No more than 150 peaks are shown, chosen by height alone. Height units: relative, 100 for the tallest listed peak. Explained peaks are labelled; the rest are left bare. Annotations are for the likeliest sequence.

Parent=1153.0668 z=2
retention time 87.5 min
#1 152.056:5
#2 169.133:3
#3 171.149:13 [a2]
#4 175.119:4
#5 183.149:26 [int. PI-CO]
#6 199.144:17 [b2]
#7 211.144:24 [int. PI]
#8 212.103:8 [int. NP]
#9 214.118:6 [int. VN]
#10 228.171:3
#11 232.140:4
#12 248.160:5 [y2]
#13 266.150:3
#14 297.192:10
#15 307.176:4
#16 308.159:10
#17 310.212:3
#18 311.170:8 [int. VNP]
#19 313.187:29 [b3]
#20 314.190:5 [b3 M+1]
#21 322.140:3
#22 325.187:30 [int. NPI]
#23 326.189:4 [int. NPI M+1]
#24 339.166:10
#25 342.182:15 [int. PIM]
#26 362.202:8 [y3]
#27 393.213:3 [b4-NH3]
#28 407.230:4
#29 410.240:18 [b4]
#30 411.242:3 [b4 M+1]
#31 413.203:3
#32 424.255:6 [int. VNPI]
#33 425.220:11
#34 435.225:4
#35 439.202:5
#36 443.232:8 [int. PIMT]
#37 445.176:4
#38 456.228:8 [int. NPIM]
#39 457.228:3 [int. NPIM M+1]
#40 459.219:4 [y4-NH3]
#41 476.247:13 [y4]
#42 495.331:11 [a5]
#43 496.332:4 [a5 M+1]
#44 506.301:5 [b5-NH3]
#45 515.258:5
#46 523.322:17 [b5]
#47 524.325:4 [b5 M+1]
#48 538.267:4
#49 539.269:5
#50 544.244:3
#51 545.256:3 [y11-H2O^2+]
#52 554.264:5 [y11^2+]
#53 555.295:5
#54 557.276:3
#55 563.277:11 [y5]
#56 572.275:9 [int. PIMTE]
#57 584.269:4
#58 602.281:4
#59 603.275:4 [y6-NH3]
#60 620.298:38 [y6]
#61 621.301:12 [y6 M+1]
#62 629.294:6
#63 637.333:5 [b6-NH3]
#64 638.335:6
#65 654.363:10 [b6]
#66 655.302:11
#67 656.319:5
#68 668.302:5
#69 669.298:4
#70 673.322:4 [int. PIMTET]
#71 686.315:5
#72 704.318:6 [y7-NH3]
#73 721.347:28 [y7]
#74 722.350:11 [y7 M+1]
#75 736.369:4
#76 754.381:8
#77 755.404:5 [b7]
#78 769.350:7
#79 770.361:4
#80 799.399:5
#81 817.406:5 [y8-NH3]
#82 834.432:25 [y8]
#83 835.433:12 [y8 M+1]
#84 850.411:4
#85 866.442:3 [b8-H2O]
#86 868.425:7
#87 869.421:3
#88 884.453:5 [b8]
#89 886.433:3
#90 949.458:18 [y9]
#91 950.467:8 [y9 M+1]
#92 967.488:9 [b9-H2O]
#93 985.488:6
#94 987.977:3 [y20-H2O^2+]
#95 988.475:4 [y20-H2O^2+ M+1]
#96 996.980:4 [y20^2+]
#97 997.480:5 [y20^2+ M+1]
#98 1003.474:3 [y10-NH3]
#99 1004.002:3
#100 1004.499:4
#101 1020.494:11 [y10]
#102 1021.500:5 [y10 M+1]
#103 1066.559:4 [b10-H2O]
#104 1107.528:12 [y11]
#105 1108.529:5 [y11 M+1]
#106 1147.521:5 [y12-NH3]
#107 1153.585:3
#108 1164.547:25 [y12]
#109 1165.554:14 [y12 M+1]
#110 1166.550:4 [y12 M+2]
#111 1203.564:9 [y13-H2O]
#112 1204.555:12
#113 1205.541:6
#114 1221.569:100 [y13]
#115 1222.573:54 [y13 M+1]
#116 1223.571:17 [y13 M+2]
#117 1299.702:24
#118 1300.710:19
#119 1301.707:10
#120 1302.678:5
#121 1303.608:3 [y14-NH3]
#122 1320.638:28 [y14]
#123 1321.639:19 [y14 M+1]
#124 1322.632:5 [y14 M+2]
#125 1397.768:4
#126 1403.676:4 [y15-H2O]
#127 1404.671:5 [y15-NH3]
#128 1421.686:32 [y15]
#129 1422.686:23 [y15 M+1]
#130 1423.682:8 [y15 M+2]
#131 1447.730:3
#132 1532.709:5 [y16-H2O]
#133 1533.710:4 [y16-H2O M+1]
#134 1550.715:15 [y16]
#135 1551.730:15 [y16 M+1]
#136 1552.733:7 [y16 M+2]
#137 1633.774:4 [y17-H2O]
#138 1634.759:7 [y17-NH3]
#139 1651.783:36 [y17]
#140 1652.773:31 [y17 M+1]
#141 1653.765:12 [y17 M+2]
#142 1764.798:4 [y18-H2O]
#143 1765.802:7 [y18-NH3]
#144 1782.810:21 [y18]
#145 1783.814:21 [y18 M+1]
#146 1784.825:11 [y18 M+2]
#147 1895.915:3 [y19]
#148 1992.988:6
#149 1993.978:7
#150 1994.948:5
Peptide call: VVNPIMTETVGGSADLTGSNNTK - near certain, 99%
Mods: none; Elemental formula: C95H161N27O37S; Mass error: -3.3 ppm; Matched intensity: 78%; Bonds covered: 20 of 22; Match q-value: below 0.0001; Organism: Ruegeria pomeroyi; Measured neutral mass: 2304.119 Da; Stretches of unproven order: T22-K23

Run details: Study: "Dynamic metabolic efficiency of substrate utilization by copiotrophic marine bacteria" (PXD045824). Species in the dataset: Alteromonas macleodii and Ruegeria pomeroyi DSS-3. Conditions of this sample: strain: DSS-3; material: cells; medium: glucose + acetate. Proteins were proteolysed with trypsin. MS used: Orbitrap Fusion.